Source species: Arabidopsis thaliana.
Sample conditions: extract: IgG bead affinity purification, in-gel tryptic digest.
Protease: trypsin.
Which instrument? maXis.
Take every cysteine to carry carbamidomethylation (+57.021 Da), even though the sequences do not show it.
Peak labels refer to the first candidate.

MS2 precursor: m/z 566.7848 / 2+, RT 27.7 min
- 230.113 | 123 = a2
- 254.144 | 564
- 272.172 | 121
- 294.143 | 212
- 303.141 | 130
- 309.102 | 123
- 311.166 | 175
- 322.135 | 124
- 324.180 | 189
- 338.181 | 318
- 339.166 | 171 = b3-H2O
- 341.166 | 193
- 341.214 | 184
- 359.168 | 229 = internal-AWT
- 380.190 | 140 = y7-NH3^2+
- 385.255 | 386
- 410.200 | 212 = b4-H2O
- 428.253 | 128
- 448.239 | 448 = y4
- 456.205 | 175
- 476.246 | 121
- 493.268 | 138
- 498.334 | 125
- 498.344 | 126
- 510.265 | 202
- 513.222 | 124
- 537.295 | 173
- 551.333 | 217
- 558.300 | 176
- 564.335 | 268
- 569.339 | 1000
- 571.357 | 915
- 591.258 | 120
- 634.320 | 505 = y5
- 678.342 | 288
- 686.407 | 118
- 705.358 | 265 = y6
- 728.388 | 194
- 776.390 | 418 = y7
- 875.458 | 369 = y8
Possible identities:
1. EQVAAWTAEK (99%)
Modifications: none
Formula: C50H77N13O17
Monoisotopic mass: 1131.5560 Da
Matched intensity: 28%
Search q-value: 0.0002